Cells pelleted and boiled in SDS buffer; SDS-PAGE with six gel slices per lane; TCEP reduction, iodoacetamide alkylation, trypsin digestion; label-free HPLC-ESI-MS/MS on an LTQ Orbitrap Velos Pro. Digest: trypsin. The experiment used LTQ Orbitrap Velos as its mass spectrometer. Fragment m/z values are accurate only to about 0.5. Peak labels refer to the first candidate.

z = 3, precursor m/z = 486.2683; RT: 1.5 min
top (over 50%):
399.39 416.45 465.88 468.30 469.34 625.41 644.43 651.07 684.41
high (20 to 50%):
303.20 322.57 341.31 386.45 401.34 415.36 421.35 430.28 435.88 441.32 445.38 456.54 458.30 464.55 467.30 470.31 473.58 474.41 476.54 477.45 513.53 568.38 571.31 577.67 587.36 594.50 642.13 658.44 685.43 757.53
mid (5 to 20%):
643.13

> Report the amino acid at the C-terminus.
Arginine [R].

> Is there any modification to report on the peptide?
No.

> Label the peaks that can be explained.
y12 2+ (651.07), y5 (625.41), y8 2+ (465.88), y3 (421.35), y11 2+ (594.50), y4 (568.38), b13 2+ (642.13), b10 2+ (445.38), y7 2+ (415.36), b4 (341.31)

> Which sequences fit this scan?
GVIASVTGFGFFVR (almost certain)

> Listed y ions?
y3, y4, y5, y7, y8, y11 and y12.

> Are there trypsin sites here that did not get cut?
None were missed.

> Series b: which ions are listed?
b4, b10 and b13.

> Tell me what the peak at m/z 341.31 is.
The peak at m/z 341.31 is b4: the first 4 residues (GVIA), charge 1+.